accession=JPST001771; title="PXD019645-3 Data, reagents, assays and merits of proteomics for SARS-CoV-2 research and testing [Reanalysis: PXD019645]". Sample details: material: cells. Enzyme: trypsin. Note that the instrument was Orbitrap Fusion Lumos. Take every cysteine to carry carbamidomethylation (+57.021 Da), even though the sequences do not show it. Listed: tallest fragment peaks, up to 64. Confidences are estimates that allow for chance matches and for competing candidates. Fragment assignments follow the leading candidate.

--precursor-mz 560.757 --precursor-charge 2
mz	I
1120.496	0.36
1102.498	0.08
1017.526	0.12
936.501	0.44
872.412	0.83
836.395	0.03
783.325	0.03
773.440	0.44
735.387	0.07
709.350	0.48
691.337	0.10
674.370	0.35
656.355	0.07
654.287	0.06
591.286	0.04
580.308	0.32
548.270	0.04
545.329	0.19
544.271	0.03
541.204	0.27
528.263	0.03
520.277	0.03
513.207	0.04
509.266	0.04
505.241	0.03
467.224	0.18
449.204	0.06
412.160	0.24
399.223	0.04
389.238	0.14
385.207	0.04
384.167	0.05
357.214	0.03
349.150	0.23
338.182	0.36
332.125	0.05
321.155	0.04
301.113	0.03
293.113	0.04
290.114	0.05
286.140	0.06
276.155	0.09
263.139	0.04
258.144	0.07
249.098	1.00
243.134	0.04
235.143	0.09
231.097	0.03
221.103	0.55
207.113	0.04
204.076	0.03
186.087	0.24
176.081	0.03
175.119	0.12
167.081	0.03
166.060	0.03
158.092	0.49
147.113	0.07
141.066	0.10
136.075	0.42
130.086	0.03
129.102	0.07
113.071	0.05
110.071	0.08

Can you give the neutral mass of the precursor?
M = (m/z − 1.00728) × 2 = 1119.499 Da.

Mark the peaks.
{"249.10": "b2", "872.41": "y6", "221.10": "a2", "158.09": "y1-17", "709.35": "y5", "136.08": "immonium Y", "1120.50": "precursor", "338.18": "y2", "580.31": "y4", "541.20": "b4", "412.16": "b3", "467.22": "y3", "175.12": "y1", "691.34": "y5-18", "110.07": "immonium H", "654.29": "b5", "384.17": "a3", "513.21": "a4", "243.13": "int. EL", "293.11": "int. YE", "321.16": "y2-17", "505.24": "y7^2", "783.33": "b6"}

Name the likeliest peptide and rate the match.
[-17.0265]-QHYELEYR, probability 99%

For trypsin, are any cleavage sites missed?
Missed sites: 0.

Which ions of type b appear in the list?
b2, b3, b4, b5 and b6.

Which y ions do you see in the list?
y1, y2, y3, y4, y5, y6 and y7.